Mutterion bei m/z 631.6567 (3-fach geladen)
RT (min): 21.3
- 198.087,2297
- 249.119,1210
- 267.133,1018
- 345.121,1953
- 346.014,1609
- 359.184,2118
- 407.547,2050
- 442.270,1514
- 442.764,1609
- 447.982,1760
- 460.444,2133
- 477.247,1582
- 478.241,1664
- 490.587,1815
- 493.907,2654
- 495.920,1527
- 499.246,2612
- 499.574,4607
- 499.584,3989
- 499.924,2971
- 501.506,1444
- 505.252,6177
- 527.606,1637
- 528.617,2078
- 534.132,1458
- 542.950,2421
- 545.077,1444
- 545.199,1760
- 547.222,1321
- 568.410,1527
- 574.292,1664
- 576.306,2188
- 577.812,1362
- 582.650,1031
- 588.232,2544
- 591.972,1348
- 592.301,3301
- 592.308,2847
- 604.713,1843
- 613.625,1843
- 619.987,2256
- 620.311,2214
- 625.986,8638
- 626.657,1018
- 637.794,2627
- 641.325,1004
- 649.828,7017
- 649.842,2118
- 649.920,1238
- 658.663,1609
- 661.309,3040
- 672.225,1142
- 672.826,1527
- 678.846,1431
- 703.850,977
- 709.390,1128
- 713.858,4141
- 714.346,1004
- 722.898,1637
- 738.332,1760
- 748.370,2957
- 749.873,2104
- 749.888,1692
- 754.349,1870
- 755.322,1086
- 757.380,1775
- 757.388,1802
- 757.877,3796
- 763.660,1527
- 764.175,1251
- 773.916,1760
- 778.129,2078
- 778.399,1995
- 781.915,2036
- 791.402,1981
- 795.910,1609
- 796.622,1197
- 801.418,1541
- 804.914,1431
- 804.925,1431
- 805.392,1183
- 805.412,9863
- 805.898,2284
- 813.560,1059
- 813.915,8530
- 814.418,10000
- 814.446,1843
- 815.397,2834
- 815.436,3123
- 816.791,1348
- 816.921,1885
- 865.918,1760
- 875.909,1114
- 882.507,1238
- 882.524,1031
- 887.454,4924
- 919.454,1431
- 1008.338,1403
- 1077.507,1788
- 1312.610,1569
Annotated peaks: 267.133 [y2 +FT]; 805.392 [y14++]; 882.524 [b8]; 576.306 [b11++ +GPD]; 649.828 [b12++ +M[Oxidation]]; 713.858 [b13++ +Q]; 757.380 [b14++ +S]; 813.915 [b15++ +L]; 887.454 [b16++ +F]; 249.119 [y2-H2O]; 641.325 [b12-NH3++]; 748.370 [b14-H2O++]; 804.914 [b15-H2O++]; 805.412 [b15-NH3++]; 625.986 [precursor-NH3+++]; 805.898 [y14++ iso1]; 814.418 [b15++ iso1]
Ranked matches:
1. ALVKRQADGPDM[Oxidation]QSLFT 99%
Modified residues: oxidation on M12 | Formula: C81H133N23O27S | Error: +1.1 ppm | Cleavages seen: 8 of 16 | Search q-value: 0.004 | Protein: Apolipoprotein A-II (Apoa2, P09813) | Residues: 19-35 | Order not shown by the fragments: A1-V3, K4-D8, G9-D11

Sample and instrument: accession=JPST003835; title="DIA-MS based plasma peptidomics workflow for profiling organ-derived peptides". The origin of the sample is Mus musculus. No digest: the peptides were measured without adding a protease. The instrument used was timsTOF HT.